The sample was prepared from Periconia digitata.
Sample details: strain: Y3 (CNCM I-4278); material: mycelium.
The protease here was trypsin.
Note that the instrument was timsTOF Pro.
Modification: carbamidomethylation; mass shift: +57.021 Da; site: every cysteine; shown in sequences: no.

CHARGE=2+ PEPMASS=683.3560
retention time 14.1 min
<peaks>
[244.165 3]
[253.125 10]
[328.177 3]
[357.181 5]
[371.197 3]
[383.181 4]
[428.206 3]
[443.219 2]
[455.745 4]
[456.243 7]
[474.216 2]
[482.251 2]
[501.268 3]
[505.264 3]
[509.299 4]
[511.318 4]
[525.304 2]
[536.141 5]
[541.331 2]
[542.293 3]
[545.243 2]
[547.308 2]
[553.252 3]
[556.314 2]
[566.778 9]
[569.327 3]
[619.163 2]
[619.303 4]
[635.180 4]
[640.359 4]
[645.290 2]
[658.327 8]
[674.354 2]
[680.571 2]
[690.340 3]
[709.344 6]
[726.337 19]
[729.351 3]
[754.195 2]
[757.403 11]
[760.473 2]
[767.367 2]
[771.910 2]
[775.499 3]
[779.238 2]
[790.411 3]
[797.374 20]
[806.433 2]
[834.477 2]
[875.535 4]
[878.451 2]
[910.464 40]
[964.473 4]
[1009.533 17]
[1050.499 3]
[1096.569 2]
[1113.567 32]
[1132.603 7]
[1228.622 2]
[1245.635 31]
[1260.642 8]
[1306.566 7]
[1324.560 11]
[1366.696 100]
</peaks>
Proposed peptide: GAEVVLATEKDPH
Match confidence: 60%
Precursor neutral mass: 1364.697 Da
Identified fragments:
910.46 y8
1113.57 b11
797.37 y7
726.34 y6
1009.53 y9
253.13 y2
456.24 b5
357.18 b4
640.36 b7
569.33 b6
505.26 y9^2
1096.57 b11-NH3
674.35 p-H2O^2
541.33 a6
474.22 TEKD internal